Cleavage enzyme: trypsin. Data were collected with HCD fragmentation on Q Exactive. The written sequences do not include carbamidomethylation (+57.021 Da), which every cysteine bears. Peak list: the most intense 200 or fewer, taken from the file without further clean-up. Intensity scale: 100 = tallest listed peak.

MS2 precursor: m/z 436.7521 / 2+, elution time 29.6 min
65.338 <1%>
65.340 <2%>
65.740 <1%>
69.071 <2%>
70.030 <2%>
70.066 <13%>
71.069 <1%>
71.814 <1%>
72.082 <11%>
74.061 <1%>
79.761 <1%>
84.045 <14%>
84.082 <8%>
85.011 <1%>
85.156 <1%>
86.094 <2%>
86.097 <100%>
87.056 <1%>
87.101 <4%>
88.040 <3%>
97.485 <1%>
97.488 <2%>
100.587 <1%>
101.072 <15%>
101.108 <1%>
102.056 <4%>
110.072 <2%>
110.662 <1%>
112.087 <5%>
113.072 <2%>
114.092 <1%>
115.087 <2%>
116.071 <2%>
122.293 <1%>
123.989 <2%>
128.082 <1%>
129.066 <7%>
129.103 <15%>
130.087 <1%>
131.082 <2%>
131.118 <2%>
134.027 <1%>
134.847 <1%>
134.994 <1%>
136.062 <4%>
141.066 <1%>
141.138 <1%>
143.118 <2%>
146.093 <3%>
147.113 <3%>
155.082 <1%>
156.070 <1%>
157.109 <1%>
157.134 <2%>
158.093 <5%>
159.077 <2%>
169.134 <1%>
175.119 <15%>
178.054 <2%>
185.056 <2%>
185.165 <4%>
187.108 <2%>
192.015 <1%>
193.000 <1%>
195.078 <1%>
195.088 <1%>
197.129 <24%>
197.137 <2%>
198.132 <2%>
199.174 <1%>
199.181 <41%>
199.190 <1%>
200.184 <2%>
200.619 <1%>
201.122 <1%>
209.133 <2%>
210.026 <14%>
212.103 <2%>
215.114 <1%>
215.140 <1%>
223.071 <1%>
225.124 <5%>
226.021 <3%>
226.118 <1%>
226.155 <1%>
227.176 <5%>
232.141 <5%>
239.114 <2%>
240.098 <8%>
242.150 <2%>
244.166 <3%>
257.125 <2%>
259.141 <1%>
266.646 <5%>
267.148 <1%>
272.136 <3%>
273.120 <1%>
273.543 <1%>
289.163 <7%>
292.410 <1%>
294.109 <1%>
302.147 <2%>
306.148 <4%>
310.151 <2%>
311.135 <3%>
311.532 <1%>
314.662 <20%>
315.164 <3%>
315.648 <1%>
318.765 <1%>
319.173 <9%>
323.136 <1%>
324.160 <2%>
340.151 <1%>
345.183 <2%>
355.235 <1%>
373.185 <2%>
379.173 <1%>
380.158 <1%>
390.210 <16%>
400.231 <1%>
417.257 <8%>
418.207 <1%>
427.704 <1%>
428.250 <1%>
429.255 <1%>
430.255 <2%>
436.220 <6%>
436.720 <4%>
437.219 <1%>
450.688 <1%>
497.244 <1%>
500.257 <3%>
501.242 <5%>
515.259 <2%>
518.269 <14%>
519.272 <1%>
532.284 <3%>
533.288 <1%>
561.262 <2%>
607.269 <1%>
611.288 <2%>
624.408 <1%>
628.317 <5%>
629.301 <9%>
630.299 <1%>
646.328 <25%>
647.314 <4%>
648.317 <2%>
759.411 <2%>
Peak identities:
mz,ion
175.119,y1+ +R
232.141,y2+ +G
319.173,y3+ +S
390.210,y4+ +A
518.269,y5+ +Q
646.328,y6+ +Q
759.411,y7+ +I
227.176,b2+ +LI
355.235,b3+ +Q
157.109,y1-H2O+
158.093,y1-NH3+
215.114,y2-NH3+
302.147,y3-NH3+
373.185,y4-NH3+
500.257,y5-H2O+
501.242,y5-NH3+
628.317,y6-H2O+
629.301,y6-NH3+
314.662,y6-H2O++
199.181,a2+
131.082,AS-CO internal
141.066,AS-H2O internal
159.077,AS internal
242.150,IQ internal
257.125,QQ internal
84.045,Q-NH3 immonium
86.097,L/I immonium
101.072,Q immonium
112.087,R-NH3 immonium
87.101,L/I immonium isotope
200.184,a2+ isotope
315.164,y6-H2O++ isotope
519.272,y5+ isotope
630.299,y6-NH3+ isotope
Best match: LIQQASGR 99%
PTMs: none; Error: +2.4 ppm; Share of listed intensity explained: 53%; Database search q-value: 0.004; Precursor neutral mass: 871.490 Da